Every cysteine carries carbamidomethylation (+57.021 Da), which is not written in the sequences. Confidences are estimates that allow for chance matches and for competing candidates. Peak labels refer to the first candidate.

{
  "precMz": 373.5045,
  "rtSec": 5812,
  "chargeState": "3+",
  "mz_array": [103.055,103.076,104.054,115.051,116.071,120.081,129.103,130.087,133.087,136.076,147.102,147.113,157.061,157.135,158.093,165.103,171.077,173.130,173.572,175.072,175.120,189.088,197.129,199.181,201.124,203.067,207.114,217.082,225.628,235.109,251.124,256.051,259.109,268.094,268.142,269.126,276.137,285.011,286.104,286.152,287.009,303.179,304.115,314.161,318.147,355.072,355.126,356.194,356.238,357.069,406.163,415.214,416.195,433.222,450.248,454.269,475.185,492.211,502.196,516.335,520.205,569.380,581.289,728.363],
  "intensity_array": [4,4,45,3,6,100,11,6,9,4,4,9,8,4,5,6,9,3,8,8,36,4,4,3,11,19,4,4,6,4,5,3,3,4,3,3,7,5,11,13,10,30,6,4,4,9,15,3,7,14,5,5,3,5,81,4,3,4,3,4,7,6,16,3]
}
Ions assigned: 120.081 immonium F; 450.248 y3+; 104.054 immonium M; 175.120 y1+; 303.179 y2+; 203.067 b2+; 581.289 y4+; 286.152 y2-NH3+; 286.104 b3-H2O+; 171.077 int TS-H2O; 175.072 a2+; 276.137 int FQ; 520.205 b5-H2O+; 304.115 b3+; 225.628 y3++; 158.093 y1-NH3+; 433.222 y3-NH3+; 217.082 int DT; 235.109 int SF; 207.114 int SF-CO; 189.088 int TS; 728.363 y5+
Best candidate: SDTSFMFQR
Conf.: 99%
Formula: C48H71N13O16S
Error: +4.8 ppm
Share of listed intensity explained: 64%
Bonds covered: 7 of 8
From protein: Annexin A4 (ANXA4, P09525)
Residues the ladder does not order: S1-D2

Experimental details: The sample material stems from Homo sapiens. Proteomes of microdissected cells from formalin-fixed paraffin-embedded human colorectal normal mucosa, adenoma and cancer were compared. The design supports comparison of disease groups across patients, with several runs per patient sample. Experimental condition: material: colorectal tissue, microdissected cells (FFPE); clinical group: adenoma. The peptides come from proteins digested with trypsin. How were the ions fragmented? By HCD.